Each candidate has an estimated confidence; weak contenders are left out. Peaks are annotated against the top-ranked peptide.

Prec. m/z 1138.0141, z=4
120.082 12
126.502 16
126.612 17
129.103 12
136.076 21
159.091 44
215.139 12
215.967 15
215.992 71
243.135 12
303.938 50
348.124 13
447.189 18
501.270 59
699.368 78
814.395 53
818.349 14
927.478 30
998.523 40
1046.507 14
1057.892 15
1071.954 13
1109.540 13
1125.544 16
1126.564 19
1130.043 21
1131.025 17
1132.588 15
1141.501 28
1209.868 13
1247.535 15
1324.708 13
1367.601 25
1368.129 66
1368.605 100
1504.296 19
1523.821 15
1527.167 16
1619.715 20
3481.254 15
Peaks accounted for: 501.270 y4; 699.368 y6; 814.395 y7; 927.478 y8; 998.523 y9; 1126.564 y10; 348.124 b3; 1367.601 b21(2+); 129.103 y1-H2O; 1109.540 y10-NH3; 447.189 int PGYE; 120.082 F immonium; 136.076 Y immonium; 159.091 W immonium
Match: SEMIWNFHC[Carbamidomethyl]WVESWMTRPDLQPGYEGWQAIDPTPQEK
Confidence: 60%
Other candidates: none of these (confidence 40%)

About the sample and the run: The analysed material came from Mus musculus. Sample details: genotype: wild type; health: healthy. For digestion, trypsin was used. Precursors were fragmented using HCD; instrument: Q Exactive HF-X.